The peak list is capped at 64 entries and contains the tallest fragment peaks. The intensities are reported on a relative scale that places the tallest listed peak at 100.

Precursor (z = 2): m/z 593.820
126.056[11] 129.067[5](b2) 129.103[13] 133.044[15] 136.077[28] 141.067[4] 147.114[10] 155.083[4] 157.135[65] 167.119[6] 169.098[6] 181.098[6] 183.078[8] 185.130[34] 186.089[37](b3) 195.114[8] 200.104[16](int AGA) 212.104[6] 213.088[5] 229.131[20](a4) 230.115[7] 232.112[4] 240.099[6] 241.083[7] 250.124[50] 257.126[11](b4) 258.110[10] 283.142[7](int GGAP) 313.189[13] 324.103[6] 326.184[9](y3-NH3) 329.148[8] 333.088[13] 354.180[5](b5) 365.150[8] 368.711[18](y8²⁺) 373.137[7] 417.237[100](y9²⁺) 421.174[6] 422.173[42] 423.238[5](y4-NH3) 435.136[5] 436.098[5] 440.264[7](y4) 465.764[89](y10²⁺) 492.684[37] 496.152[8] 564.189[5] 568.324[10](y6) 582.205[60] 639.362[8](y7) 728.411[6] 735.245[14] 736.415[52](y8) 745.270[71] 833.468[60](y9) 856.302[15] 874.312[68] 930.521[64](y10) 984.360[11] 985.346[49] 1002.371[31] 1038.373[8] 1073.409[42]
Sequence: AGGAPPPAGAPAPR, probability 0.99
Modified residues: none
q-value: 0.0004
Protein match: Cyclin-T-like (LOC113504303, A0A7E5WQB7)
Organism: Trichoplusia ni
Neutral mass: 1185.625 Da
Residues whose order the peaks leave open: A1-G2, G9-A10, P11-R14

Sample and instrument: The sample originates from Trichoplusia ni. Sample details: strain: High Five cells; material: purified recombinant human UBR4/KCMF1/CALM1 complex with copurified insect proteins; extract: HisTrap affinity and size-exclusion purification. Peptides were produced with trypsin as the protease. Spectra from Orbitrap Exploris 480, fragmentation method HCD.